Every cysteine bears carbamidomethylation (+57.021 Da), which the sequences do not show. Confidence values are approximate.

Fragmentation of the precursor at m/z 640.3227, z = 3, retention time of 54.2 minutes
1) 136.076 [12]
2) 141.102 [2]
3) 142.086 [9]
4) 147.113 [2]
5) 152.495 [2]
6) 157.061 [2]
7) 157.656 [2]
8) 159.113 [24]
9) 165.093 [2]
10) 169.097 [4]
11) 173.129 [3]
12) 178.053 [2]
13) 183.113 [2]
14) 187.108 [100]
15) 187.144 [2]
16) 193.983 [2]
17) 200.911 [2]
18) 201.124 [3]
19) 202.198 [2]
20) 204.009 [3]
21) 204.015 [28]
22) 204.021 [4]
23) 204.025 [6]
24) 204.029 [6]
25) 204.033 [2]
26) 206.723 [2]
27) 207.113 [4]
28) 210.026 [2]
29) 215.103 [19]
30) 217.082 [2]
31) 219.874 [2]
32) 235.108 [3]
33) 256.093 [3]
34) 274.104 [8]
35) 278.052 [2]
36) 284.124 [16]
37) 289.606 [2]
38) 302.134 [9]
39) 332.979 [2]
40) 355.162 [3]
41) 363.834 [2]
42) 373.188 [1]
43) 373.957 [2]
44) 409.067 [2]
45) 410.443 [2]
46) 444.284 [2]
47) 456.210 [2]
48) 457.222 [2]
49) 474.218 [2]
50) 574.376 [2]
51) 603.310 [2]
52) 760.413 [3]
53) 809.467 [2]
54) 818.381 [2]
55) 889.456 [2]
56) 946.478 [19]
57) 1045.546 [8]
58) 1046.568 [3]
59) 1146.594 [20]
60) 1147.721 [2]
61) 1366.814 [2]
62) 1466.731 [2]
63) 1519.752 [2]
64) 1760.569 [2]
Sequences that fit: {"DVSVGDTVTVGQ[+0.9840]CRPLSK": "98%"}
PTMs: deamidation on Q12
Matched intensity: 56%
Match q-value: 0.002
Precursor neutral mass: 1917.946 Da
Residues the ladder does not order: D1-V2, V4-V8, C13-R14, P15-S17
Peak identities: y1 +K at 147.11 | y4 +PLS at 444.28 | y6 +CR at 760.41 | y7 +Q[+0.9840] at 889.46 | y8 +G at 946.48 | y9 +V at 1045.55 | y10 +T at 1146.59 | b2 +DV at 215.10 | b3 +S at 302.13 | b3-H2O at 284.12 | a2 at 187.11 | int. TV-CO at 173.13 | int. TV-H2O at 183.11 | int. TV at 201.12 | int. DT at 217.08 | int. GDT-H2O at 256.09 | int. GDT at 274.10

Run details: Peptides were produced with trypsin as the protease. MS instrument: Q Exactive.